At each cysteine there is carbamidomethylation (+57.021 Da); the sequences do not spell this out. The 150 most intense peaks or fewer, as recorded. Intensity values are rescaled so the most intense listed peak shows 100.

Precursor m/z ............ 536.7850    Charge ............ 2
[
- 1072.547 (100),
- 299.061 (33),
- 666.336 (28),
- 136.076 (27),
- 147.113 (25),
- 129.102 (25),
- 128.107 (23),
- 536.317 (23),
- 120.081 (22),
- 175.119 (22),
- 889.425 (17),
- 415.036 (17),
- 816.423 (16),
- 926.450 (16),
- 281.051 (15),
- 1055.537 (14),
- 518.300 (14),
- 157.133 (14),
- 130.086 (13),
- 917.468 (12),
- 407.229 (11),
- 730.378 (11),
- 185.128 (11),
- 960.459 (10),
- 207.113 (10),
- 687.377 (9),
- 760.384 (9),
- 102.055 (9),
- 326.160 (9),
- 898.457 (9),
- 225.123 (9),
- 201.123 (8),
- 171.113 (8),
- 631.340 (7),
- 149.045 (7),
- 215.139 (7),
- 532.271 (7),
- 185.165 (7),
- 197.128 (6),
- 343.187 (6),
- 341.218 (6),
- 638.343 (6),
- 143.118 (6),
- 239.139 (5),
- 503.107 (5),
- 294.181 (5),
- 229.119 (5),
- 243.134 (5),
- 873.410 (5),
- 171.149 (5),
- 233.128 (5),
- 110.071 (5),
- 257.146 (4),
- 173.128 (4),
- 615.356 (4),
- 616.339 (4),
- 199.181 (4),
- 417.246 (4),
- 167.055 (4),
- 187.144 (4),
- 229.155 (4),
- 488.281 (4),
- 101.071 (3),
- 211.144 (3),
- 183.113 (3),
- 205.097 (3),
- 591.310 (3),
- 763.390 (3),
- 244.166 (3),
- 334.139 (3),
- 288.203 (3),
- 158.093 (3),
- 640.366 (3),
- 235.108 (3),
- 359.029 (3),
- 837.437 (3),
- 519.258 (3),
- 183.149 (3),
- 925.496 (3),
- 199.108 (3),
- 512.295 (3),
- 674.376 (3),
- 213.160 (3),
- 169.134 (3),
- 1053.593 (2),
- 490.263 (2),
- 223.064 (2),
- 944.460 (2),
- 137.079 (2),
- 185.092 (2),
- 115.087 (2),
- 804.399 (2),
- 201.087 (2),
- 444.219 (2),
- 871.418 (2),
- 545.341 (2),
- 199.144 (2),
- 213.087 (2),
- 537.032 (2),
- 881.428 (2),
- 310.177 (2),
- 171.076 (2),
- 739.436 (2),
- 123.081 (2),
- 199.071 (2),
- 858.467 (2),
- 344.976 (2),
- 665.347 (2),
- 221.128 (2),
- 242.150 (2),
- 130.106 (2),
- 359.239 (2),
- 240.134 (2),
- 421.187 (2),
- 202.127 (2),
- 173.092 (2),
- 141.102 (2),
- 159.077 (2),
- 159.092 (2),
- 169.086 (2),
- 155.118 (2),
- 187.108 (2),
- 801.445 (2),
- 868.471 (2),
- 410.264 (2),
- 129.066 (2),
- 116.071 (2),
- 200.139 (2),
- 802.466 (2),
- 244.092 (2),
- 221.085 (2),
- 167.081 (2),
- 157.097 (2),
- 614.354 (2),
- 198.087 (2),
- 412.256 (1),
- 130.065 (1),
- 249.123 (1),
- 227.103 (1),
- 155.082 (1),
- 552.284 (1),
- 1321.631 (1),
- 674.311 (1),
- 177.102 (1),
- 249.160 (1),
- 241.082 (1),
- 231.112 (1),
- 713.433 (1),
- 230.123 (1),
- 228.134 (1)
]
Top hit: FGEVVEAPPK
Est. probability: 90%
Modifications: none
Precursor mass error: -4.3 ppm
Explained intensity: 14%
Bonds covered: 9 of 9
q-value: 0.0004
Order not shown by the fragments: none
Assignments: 102.06 = imm. E; 120.08 = imm. F; 129.10 = y1-18; 130.09 = y1-17; 130.11 = y1-18 isotope; 147.11 = y1; 177.10 = a2; 205.10 = b2; 244.17 = y2; 334.14 = b3; 341.22 = y3; 412.26 = y4; 532.27 = b5; 640.37 = y6; 739.44 = y7; 868.47 = y8; 925.50 = y9

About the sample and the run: Organism: Nicotiana benthamiana. The sample: material: leaf nuclear fractions and isolated Cajal bodies; extract: fluorescence-activated sorted nuclei and particles, crosslink reversed; method: label-free, Orbitrap Exploris 480, top20 HCD; pooled peak list. Enzyme: trypsin. Multiply charged fragments may be listed at their singly charged m/z, since the data were charge-deconvoluted.